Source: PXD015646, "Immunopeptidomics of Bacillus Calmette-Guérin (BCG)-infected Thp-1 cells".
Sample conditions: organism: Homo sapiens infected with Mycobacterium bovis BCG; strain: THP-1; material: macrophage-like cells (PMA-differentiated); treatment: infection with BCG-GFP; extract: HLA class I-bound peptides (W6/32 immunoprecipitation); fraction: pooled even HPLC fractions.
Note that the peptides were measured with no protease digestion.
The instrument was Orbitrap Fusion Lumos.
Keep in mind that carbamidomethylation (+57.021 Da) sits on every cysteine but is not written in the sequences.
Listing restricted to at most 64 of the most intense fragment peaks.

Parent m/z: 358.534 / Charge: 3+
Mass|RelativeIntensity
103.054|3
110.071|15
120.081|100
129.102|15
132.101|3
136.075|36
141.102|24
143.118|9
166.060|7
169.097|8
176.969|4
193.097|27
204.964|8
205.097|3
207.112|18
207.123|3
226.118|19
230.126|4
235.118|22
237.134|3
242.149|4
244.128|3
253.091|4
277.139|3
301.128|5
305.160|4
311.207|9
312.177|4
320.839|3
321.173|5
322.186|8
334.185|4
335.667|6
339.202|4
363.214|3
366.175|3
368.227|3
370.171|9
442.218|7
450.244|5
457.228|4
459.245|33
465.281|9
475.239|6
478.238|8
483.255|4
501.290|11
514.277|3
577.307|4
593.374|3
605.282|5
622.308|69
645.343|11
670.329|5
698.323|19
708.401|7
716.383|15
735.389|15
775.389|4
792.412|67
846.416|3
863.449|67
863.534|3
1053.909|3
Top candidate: LPAGIYHRF
Match probability: 0.99
Molecular formula: C52H76N14O11
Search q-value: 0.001
Protein match: Acireductone dioxygenase (ADI1, Q9BV57)
Protein positions: 127-135
Ions assigned: {"110.07": "H immonium", "120.08": "F immonium", "136.08": "Y immonium", "141.10": "internal PA-CO", "169.10": "internal PA", "226.12": "internal PAG", "230.13": "y3++", "242.15": "internal AGI", "301.13": "internal YH", "305.16": "y2-NH3", "311.21": "a4", "320.84": "y8+++", "322.19": "y2", "339.20": "b4", "442.22": "y3-NH3", "457.23": "internal YHR", "459.25": "y3", "605.28": "y4-NH3", "622.31": "y4", "735.39": "y5", "775.39": "y6-NH3", "792.41": "y6", "846.42": "y7-NH3", "863.45": "y7"}